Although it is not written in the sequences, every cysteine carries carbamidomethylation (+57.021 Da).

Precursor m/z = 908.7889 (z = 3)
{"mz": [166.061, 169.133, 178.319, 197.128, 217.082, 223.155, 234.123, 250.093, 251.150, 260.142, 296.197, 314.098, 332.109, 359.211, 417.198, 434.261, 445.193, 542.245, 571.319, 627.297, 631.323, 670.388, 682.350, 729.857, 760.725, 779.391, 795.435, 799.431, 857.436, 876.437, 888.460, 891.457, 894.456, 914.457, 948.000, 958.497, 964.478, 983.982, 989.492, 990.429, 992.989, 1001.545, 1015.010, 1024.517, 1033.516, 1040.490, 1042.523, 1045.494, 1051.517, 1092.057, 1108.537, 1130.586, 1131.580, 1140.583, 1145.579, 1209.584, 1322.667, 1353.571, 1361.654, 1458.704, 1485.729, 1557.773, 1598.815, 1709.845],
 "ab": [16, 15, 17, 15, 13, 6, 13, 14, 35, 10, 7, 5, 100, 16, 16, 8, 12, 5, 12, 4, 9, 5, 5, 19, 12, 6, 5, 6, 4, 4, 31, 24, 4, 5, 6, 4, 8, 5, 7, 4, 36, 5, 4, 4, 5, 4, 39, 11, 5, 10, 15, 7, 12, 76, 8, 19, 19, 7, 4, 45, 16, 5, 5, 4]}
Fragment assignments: 169.133 is internal PV-CO; 197.128 is internal PV; 217.082 is b2; 296.197 is internal PVV; 314.098 is b3-H2O; 332.109 is b3; 417.198 is a4; 434.261 is y4; 445.193 is b4; 542.245 is b5; 571.319 is y5; 670.388 is y6; 779.391 is b8-H2O; 799.431 is y7; 914.457 is y8; 964.478 is y17++; 983.982 is y18-H2O++; 992.989 is y18++; 1042.523 is y19++; 1051.517 is y9; 1092.057 is y20++; 1108.537 is y10; 1131.580 is y21-H2O++; 1140.583 is y21++; 1209.584 is y11; 1322.667 is y12; 1485.729 is y13; 1598.815 is y14
Matches: {"TDDLPVVGSQNLYLTGHDEVHSLSK": 0.99}
PTMs: none
Chemical formula: C118H186N32O42
Mass error: +1.7 ppm
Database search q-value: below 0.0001

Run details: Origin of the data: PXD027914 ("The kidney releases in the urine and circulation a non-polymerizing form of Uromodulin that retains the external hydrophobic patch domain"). The sample: organism: Homo sapiens; method: Orbitrap Fusion Lumos, trypsin digest, EThcD. For digestion, trypsin was used. For these spectra the fragmentation method was HCD.